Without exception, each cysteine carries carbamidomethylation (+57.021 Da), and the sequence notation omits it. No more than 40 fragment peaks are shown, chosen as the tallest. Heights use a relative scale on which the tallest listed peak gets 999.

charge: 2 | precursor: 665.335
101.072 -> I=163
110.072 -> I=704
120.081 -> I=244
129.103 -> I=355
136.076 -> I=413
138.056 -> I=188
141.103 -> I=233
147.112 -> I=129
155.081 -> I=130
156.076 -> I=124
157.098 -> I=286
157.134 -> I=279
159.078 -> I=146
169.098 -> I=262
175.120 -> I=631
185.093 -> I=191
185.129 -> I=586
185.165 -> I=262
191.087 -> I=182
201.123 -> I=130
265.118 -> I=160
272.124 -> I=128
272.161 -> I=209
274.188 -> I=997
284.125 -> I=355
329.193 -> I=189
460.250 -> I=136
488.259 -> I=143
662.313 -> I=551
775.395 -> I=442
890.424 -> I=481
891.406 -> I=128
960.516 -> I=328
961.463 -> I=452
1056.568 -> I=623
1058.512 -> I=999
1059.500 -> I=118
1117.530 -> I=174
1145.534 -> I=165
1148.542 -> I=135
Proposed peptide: LASPADLSDADVR - 99%
Mods: none
Molecular formula: C55H92N16O22
Calculated mass: 1328.6572 Da
Share of listed intensity explained: 59%
Cleavages seen: 9 of 12
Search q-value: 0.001
Order not fixed by the main ion series: L1-A2, S8-D9, A10-D11
Fragment ions: y1 +R 175.120, y2 +V 274.188, y4 +AD 460.250, y6 +SD 662.313, y7 +L 775.395, y8 +D 890.424, y9 +A 961.463, y10 +P 1058.512, b2 +LA 185.129, b3 +S 272.161, a2 157.134, PA-CO internal 141.103, SP-CO internal 157.098, AS internal 159.078, PA internal 169.098, SP internal 185.093, LS internal 201.123, PAD internal 284.125

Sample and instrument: Organism: Streptomyces rimosus subsp. rimosus. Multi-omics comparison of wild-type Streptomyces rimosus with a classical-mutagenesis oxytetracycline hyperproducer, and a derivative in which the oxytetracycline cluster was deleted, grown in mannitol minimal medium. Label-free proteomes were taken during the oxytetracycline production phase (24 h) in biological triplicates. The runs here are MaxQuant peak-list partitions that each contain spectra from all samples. The sample: material: cells. Digested with trypsin. Note that the instrument was Q Exactive HF. Fragment m/z values are singly charged equivalents where a charge could be assigned, and as recorded otherwise.